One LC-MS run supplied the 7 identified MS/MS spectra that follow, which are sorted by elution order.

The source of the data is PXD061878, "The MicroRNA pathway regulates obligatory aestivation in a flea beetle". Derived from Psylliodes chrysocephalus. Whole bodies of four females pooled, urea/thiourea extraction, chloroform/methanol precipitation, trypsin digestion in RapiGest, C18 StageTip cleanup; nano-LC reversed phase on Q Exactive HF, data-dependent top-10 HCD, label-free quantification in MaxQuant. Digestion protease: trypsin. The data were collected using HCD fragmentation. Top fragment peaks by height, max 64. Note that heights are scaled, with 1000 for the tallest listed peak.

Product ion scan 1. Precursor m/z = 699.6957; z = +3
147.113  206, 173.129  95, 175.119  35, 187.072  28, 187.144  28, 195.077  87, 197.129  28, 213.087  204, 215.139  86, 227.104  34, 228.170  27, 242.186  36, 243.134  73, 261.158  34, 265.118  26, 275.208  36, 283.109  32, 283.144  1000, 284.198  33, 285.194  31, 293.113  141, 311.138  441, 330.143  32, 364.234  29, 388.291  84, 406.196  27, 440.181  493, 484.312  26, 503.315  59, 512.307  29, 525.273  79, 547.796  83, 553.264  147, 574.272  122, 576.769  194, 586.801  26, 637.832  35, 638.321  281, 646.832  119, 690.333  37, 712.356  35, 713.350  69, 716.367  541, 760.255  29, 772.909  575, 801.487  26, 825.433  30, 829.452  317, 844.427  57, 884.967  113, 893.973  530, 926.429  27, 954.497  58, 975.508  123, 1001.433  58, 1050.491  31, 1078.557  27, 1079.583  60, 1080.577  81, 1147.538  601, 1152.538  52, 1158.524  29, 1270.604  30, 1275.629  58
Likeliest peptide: FYEILGVKPGC(+57.02)SQDDLKK (confidence 99%)
Calculated mass: 2096.0612 Da
Backbone bonds with an ion: 12 of 17
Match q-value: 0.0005
Order not fixed by the main ion series: G6-V7, G10-D14
Assigned peaks:
147.113: y1
275.208: y2
388.291: y3
503.315: y4
1050.491: y9
1147.538: y10
574.272: y10++
1275.629: y11
638.321: y11++
716.367: y13++
772.909: y14++
829.452: y15++
893.973: y16++
975.508: y17++
311.138: b2
440.181: b3
553.264: b4
884.967: y16-H2O++
283.144: a2
525.273: a4
215.139: int. EI-CO
228.170: int. VK
242.186: int. LK
243.134: int. EI
265.118: int. YE-CO
284.198: int. ILG
285.194: int. GVK
293.113: int. YE
406.196: int. YEI

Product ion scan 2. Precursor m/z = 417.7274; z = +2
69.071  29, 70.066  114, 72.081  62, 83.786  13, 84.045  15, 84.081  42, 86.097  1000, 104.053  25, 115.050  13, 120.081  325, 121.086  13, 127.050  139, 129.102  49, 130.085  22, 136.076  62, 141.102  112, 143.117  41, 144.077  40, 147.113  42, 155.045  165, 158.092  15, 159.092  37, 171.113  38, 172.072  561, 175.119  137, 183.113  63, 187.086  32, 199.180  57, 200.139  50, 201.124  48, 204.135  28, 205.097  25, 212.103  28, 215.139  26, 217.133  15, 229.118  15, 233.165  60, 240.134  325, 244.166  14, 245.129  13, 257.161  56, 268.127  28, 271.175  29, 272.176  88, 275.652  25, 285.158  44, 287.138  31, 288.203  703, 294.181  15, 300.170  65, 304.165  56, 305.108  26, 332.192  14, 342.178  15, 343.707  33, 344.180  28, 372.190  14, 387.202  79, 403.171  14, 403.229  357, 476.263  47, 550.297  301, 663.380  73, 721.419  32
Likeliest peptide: GNIFDLR (confidence 98%)
Calculated mass: 833.4396 Da
Backbone bonds with an ion: 5 of 6
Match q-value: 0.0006
Order not fixed by the main ion series: G1-N2
Assigned peaks:
175.119: y1
288.203: y2
403.229: y3
550.297: y4
275.652: y4++
663.380: y5
332.192: y5++
172.072: b2
285.158: b3
158.092: y1-NH3
271.175: y2-NH3
155.045: b2-NH3
268.127: b3-NH3
144.077: a2
257.161: a3
201.124: int. DL-CO
229.118: int. DL
86.097: immonium L/I
120.081: immonium F
121.086: immonium F M+1

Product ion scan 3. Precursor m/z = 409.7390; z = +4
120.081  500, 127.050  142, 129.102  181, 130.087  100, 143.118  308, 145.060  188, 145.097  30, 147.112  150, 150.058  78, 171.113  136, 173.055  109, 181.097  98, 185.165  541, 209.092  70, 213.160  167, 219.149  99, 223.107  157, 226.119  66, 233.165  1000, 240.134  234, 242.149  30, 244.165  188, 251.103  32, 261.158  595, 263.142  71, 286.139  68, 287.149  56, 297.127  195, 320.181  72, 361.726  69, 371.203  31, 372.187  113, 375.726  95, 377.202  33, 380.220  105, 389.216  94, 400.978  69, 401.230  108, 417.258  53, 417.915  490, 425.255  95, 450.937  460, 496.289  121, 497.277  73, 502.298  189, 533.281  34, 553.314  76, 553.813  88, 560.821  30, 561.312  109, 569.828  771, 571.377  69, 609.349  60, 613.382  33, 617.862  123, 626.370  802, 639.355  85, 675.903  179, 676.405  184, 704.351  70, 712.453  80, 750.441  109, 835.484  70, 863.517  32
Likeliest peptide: DGLVLFRPVHLQNK (confidence 99%)
Calculated mass: 1634.9257 Da
Backbone bonds with an ion: 11 of 13
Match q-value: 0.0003
Order not fixed by the main ion series: D1-G2, P8-V9
Assigned peaks:
147.112: y1
261.158: y2
389.216: y3
502.298: y4
639.355: y5
320.181: y5++
835.484: y7
496.289: y8++
569.828: y9++
380.220: y9+++
626.370: y10++
417.915: y10+++
675.903: y11++
450.937: y11+++
173.055: b2
286.139: b3
401.230: b7++
497.277: b13+++
129.102: y1-H2O
130.087: y1-NH3
371.203: y3-H2O
372.187: y3-NH3
561.312: y9-NH3++
617.862: y10-NH3++
145.060: a2
143.118: int. GL-CO
171.113: int. GL
185.165: int. LV-CO
213.160: int. LV
242.149: int. LQ
417.258: int. LFR
120.081: immonium F
676.405: y11++ M+1

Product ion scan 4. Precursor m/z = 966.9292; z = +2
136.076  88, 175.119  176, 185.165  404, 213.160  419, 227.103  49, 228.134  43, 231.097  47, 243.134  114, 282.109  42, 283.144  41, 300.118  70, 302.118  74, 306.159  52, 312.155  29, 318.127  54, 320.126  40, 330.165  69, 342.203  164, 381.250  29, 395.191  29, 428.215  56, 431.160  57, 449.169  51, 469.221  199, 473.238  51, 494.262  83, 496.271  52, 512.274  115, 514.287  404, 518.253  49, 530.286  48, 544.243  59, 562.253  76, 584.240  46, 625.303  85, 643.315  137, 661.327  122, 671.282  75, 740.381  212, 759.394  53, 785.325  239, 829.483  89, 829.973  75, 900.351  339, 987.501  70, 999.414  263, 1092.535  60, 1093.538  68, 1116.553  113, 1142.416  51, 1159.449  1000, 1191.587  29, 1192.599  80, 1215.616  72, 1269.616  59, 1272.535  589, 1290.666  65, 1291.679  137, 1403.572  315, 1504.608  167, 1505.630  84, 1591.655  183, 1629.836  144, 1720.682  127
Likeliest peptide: VLESTMIC(+57.02)VDNSDYMR (confidence 99%)
Calculated mass: 1931.8427 Da
Backbone bonds with an ion: 13 of 15
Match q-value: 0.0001
Order not fixed by the main ion series: V1-L2, S12-D13
Assigned peaks:
175.119: y1
306.159: y2
469.221: y3
671.282: y5
785.325: y6
900.351: y7
999.414: y8
1159.449: y9
1272.535: y10
1403.572: y11
1504.608: y12
1591.655: y13
1720.682: y14
213.160: b2
342.203: b3
530.286: b5
661.327: b6
1142.416: y9-NH3
512.274: b5-H2O
643.315: b6-H2O
185.165: a2
243.134: int. LE
300.118: int. EST-H2O
302.118: int. STM-H2O
312.155: int. LES-H2O
318.127: int. EST
320.126: int. STM
330.165: int. LES
449.169: int. ESTM
136.076: immonium Y

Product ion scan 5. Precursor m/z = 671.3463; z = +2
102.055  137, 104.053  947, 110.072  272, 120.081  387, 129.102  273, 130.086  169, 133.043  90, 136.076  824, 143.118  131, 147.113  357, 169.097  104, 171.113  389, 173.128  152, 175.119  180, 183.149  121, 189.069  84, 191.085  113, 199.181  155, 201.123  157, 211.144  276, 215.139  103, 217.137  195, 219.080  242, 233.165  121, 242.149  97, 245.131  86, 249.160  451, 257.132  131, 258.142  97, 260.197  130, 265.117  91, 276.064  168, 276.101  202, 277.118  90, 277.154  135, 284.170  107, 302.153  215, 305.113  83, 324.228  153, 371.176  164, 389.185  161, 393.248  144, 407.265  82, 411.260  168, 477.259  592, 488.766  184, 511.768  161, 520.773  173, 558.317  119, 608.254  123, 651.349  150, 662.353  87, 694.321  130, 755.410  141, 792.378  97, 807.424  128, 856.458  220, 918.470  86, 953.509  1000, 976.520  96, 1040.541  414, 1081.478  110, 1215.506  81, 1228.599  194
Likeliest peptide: LGMSPTSNFFIK (confidence 99%)
Calculated mass: 1340.6799 Da
Backbone bonds with an ion: 9 of 11
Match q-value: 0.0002
Order not fixed by the main ion series: S7-F9
Assigned peaks:
147.113: y1
260.197: y2
407.265: y3
755.410: y6
856.458: y7
953.509: y8
477.259: y8++
1040.541: y9
520.773: y9++
1228.599: y11
171.113: b2
302.153: b3
389.185: b4
129.102: y1-H2O
130.086: y1-NH3
651.349: y5-NH3
511.768: y9-H2O++
371.176: b4-H2O
143.118: a2
189.069: int. GM
191.085: int. MS-CO
219.080: int. MS
276.101: int. GMS
694.321: int. PTSNFF
104.053: immonium M
120.081: immonium F

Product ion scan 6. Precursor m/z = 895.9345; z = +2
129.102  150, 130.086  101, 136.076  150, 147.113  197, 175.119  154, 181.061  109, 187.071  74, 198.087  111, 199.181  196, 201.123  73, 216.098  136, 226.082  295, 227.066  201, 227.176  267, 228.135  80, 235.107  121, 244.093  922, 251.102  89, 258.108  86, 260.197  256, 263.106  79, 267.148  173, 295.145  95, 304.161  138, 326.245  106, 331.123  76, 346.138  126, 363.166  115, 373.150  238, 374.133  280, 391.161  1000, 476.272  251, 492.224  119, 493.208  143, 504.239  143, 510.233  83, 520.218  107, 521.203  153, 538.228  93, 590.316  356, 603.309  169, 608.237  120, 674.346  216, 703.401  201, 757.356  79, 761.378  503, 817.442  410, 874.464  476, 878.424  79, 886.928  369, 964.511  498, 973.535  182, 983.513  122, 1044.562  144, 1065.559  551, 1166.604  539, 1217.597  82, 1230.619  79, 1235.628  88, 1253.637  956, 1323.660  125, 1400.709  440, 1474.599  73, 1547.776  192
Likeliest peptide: QDFFSTTFNLNSEIK (confidence 99%)
Calculated mass: 1789.8523 Da
Backbone bonds with an ion: 12 of 14
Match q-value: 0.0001
Order not fixed by the main ion series: Q1-D2, S12-E13
Assigned peaks:
147.113: y1
260.197: y2
476.272: y4
590.316: y5
703.401: y6
817.442: y7
964.511: y8
1065.559: y9
1166.604: y10
1253.637: y11
1400.709: y12
1547.776: y13
244.093: b2
391.161: b3
538.228: b4
129.102: y1-H2O
130.086: y1-NH3
1235.628: y11-H2O
226.082: b2-H2O
227.066: b2-NH3
373.150: b3-H2O
374.133: b3-NH3
520.218: b4-H2O
521.203: b4-NH3
608.237: b5-NH3
216.098: a2
363.166: a3
510.233: a4
886.928: parent-H2O++
228.135: int. NL
235.107: int. FS
267.148: int. FF-CO
295.145: int. FF
331.123: int. NSE

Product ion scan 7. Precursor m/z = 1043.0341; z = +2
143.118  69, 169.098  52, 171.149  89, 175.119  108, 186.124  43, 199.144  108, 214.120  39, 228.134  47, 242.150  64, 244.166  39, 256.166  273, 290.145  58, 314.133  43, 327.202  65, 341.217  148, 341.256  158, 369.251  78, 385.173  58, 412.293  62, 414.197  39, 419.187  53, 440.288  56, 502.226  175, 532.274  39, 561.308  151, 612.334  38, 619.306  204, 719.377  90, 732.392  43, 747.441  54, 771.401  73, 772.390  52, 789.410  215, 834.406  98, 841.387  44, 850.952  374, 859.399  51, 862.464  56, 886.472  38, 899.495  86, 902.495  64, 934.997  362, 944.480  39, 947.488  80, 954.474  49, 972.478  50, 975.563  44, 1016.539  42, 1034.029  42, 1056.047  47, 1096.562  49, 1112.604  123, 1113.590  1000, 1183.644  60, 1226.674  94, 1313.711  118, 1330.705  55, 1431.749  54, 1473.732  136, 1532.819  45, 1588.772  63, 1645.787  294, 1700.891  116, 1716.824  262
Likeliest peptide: VVGIAGDC(+57.02)SLPNLGISLEDR (confidence 99%)
Calculated mass: 2084.0572 Da
Backbone bonds with an ion: 18 of 19
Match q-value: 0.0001
Order not fixed by the main ion series: none
Assigned peaks:
175.119: y1
290.145: y2
419.187: y3
532.274: y4
619.306: y5
732.392: y6
789.410: y7
902.495: y8
1016.539: y9
1113.590: y10
1226.674: y11
1313.711: y12
1473.732: y13
1588.772: y14
1645.787: y15
1716.824: y16
199.144: b2
256.166: b3
369.251: b4
440.288: b5
612.334: b7
859.399: b9
972.478: b10
771.401: y7-H2O
772.390: y7-NH3
1096.562: y10-NH3
841.387: b9-H2O
954.474: b10-H2O
171.149: a2
341.256: a4
412.293: a5
1034.029: parent-H2O++
228.134: int. NL
242.150: int. GIA
341.217: int. VGIA